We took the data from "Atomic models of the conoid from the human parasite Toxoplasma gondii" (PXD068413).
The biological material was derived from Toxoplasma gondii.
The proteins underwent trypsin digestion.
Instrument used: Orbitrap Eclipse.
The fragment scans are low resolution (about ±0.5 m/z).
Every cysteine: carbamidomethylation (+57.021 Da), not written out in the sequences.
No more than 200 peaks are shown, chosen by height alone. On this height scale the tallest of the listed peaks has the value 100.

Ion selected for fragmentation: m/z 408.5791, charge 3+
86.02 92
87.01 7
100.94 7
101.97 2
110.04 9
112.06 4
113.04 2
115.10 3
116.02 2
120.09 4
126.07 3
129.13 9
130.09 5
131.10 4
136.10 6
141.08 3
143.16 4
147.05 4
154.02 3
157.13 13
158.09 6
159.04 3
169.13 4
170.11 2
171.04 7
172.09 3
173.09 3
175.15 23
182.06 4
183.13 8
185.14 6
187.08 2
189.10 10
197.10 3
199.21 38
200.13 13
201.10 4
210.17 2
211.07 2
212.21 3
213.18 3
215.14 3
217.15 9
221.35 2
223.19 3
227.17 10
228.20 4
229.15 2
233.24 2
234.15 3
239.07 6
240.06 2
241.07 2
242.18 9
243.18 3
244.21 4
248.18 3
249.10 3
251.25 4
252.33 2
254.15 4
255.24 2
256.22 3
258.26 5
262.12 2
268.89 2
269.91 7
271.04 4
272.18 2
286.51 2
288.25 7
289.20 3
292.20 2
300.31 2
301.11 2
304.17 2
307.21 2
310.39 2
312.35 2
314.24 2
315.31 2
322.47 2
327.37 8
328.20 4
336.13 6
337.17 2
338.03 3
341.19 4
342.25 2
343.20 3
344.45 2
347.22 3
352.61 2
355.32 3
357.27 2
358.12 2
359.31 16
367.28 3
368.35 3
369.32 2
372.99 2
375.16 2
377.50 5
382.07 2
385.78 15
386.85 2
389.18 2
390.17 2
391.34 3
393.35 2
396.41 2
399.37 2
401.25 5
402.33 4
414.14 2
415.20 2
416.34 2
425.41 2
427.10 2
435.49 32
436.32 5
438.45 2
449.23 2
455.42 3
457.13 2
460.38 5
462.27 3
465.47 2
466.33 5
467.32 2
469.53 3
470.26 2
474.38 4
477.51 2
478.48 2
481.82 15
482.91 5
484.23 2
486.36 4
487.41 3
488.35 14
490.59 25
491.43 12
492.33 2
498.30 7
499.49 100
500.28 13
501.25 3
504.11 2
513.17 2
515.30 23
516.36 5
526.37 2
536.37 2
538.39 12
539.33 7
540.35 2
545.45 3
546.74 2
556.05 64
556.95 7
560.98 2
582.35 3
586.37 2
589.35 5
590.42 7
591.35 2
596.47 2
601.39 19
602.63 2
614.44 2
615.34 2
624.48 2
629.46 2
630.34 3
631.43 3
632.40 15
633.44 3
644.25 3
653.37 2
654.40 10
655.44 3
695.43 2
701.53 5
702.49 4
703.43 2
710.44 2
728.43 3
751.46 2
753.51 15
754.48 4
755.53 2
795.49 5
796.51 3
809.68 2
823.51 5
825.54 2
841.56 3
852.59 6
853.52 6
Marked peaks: 175.15: y1; 515.30: y4; 385.78: y6^2+; 435.49: y7^2+; 499.49: y8^2+; 556.05: y9^2+; 227.17: b2; 157.13: y1-H2O; 654.40: y5-NH3; 199.21: a2; 86.02: immonium L/I; 516.36: y4 isotope; 655.44: y5-NH3 isotope
Likeliest peptide: LLQVVRPNER
How sure: 99%
Precursor mass error: +0.7 ppm; Explained intensity: 36%; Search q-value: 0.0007; From protein: Guanylate-binding protein, N-terminal domain-containing protein (TGME49_304990, A0A125YQM6); Taxon: Toxoplasma gondii